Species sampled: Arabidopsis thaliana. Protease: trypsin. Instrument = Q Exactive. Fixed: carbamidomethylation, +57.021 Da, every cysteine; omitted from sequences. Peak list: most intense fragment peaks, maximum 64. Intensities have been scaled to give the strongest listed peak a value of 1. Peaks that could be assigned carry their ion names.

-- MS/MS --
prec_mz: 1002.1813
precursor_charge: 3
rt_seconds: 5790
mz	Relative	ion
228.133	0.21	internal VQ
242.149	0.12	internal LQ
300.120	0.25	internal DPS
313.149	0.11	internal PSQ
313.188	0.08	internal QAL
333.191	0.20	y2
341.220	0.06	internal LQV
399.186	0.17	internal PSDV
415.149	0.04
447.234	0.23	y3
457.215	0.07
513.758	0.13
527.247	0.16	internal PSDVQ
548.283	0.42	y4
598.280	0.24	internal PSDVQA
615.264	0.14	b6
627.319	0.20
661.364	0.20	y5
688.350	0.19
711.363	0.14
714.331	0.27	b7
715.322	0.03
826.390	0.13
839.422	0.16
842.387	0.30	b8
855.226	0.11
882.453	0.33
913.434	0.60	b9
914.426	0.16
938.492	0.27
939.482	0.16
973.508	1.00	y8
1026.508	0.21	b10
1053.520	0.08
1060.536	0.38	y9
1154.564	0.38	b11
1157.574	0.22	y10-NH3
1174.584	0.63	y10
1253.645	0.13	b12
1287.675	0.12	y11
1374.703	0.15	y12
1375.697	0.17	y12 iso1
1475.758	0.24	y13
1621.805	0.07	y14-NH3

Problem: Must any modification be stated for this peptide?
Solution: None to report.

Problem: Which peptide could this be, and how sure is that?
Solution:
- VTDPSDVQALQVLYTSLNSPSQLTNWK | 99%